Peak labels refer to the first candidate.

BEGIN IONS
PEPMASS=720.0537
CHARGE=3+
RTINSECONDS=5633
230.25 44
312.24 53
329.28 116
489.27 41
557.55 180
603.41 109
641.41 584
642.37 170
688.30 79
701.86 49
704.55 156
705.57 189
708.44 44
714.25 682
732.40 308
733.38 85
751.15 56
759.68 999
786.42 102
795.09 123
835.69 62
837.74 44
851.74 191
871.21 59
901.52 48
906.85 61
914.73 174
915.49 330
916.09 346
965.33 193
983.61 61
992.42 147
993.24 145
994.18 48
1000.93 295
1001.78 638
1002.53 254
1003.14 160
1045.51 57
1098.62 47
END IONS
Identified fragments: y3 329.28, y6 641.41, y8²⁺ 557.55, y13²⁺ 835.69, y14²⁺ 871.21, y15²⁺ 914.73, b3 489.27, b4 603.41, b5 732.40, b8 1045.51, b9²⁺ 701.86, b10²⁺ 759.68, b11²⁺ 795.09, b12²⁺ 851.74, b13²⁺ 915.49, b15²⁺ 992.42, y3-NH3 312.24, b15-H2O²⁺ 983.61, y6+i 642.37, b5+i 733.38
Matches: {"[TMT6plex]-TSANEPSEK[TMT6plex]DALQPGR": 0.99}
PTMs: a TMT 6/10/11-plex tag on the N-terminus and a TMT 6/10/11-plex tag on K9
Elemental formula: C85[13C]8H154N24[15N]2O32
Intensity explained: 52%
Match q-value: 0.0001

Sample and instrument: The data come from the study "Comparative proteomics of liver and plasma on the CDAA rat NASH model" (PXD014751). Species of origin: Rattus norvegicus. Sample conditions: strain: Han Wistar (RjHan:WI); time: 12 weeks on diet; diet: CDAA and CSAA animals mixed in one TMT plex. Digest: trypsin. The instrument in this experiment was Orbitrap Fusion Lumos; ions were fragmented by CID. The fragment scans are low resolution (about ±0.5 m/z).